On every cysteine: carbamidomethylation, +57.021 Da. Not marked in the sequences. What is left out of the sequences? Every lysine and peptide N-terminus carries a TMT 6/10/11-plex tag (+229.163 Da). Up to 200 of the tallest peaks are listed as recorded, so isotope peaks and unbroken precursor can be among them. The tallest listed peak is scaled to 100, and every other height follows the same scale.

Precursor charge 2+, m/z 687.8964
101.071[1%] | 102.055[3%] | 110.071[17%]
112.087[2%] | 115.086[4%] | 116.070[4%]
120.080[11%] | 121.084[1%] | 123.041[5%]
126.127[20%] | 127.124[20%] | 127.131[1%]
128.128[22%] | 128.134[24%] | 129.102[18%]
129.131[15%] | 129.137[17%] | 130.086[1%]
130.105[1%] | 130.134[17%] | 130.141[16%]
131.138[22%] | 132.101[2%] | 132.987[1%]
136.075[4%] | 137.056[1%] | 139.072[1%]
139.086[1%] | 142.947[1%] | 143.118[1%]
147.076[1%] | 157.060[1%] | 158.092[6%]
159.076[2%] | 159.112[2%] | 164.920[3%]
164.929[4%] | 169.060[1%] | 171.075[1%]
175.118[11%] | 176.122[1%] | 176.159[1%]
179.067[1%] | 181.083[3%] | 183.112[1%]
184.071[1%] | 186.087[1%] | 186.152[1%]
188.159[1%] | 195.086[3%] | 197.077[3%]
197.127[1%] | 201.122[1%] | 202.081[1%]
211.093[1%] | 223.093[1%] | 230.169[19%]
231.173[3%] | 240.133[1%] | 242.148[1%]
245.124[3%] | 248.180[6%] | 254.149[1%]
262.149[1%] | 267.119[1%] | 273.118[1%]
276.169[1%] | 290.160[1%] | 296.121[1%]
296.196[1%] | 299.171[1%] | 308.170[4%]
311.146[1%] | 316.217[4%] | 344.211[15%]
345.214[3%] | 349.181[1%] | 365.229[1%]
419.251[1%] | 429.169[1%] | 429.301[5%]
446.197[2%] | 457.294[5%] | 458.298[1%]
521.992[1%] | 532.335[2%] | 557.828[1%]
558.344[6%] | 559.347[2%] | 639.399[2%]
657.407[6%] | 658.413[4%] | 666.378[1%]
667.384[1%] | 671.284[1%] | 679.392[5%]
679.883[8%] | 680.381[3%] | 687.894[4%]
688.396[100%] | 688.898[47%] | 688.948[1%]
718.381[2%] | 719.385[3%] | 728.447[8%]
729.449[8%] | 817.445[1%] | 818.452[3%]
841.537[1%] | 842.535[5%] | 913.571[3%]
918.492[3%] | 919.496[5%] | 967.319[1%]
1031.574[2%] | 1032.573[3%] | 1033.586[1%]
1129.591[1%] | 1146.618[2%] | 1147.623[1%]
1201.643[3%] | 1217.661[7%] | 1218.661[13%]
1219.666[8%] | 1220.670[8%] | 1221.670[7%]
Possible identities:
1. NLTVALANSSR - 99%
Modifications: only the fixed ones
Elemental formula: C55[13C]4H104N17[15N]O19
Calculated monoisotopic mass: 1373.7830 Da
Precursor error: -3.4 ppm
Matched intensity: 43%
Backbone bonds with an ion: 9 of 10
From protein: DNA topoisomerase 2-binding protein 1 (Topbp1, Q6ZQF0)
Location: 872-882
Species: Mus musculus
Observed mass: 1373.778 Da
Stretches of unproven order: A7-N8
Interpreted peaks: 128.134 is tag reporter, 131.138 is tag reporter, 128.128 is tag reporter, 127.124 is tag reporter, 126.127 is tag reporter, 230.169 is whole tag, 130.134 is tag reporter, 129.137 is tag reporter, 130.141 is tag reporter, 129.131 is tag reporter, 344.211 is b1, 175.118 is y1, 728.447 is b5, 558.344 is b3, 158.092 is y1-NH3, 657.407 is b4, 457.294 is b2, 429.301 is a2, 687.894 is p++, 316.217 is a1, 658.413 is b4 iso1, 231.173 is whole tag iso1, 245.124 is y2-NH3, 918.492 is y9, 345.214 is b1 iso1, 639.399 is b4-H2O, 1031.574 is y10, 718.381 is y7, 446.197 is y4-NH3, 559.347 is b3 iso1, 112.087 is immonium R-NH3, 176.122 is y1 iso1, 262.149 is y2, 127.131 is tag reporter, 817.445 is y8, 458.298 is b2 iso1, 349.181 is y3, 841.537 is b6, 273.118 is int ANS, 299.171 is int LAN

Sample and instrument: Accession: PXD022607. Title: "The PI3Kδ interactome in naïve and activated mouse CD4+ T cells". The analysed material came from Mus musculus. Experimental condition: material: CD4+ T cell blasts; extract: streptavidin affinity purification; mixed: p110δ-AviTag vs control pull-down, unstimulated vs TCR-stimulated. The protease used was trypsin. Spectra from Q Exactive Plus, fragmentation method HCD.